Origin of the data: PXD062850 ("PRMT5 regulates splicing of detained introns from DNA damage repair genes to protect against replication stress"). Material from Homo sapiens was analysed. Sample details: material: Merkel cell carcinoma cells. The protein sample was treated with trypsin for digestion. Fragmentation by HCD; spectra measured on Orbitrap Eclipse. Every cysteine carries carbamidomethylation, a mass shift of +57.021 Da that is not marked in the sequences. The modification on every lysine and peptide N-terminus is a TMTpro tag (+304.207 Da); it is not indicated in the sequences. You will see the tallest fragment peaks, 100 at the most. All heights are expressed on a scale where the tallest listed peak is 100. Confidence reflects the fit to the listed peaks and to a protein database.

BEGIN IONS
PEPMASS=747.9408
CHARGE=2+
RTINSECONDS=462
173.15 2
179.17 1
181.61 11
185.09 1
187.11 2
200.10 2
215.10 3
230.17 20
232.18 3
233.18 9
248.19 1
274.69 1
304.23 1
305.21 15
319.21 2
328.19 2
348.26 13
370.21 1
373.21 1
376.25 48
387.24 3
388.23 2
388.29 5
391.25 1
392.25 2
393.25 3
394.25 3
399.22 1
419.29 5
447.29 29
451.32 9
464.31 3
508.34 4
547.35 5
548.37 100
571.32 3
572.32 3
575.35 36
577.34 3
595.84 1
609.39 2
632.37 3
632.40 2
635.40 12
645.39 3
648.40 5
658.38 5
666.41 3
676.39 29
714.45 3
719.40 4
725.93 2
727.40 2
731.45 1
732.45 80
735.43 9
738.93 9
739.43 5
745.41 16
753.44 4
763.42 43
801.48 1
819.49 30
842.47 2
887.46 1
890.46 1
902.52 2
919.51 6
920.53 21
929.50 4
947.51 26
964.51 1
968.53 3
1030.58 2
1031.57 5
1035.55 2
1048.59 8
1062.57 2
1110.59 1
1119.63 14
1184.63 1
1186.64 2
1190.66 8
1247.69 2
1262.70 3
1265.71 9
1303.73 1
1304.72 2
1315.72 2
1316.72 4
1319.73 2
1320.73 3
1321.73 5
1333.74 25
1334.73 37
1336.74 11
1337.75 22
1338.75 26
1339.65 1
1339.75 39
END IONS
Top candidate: AAQTSPSPK
Confidence in the match: confident
PTMs: only the fixed ones; Molecular formula: C53[13C]14H113N13[15N]4O20; Precursor error: -1.9 ppm; Intensity explained: 64%; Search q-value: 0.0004; Order not fixed by the main ion series: none
Peak labels: 451.32 -> y1, 548.37 -> y2, 635.40 -> y3, 732.45 -> y4, 819.49 -> y5, 920.53 -> y6, 1048.59 -> y7, 1119.63 -> y8, 376.25 -> b1, 447.29 -> b2, 575.35 -> b3, 676.39 -> b4, 763.42 -> b5, 947.51 -> b7, 714.45 -> y4-H2O, 801.48 -> y5-H2O, 902.52 -> y6-H2O, 1030.58 -> y7-H2O, 1031.57 -> y7-NH3, 658.38 -> b4-H2O, 745.41 -> b5-H2O, 842.47 -> b6-H2O, 929.50 -> b7-H2O, 348.26 -> a1, 419.29 -> a2, 547.35 -> a3, 648.40 -> a4, 735.43 -> a5, 919.51 -> a7, 738.93 -> precursor-H2O++, 739.43 -> precursor-NH3++, 185.09 -> int SP, 200.10 -> int AQ, 305.21 -> whole tag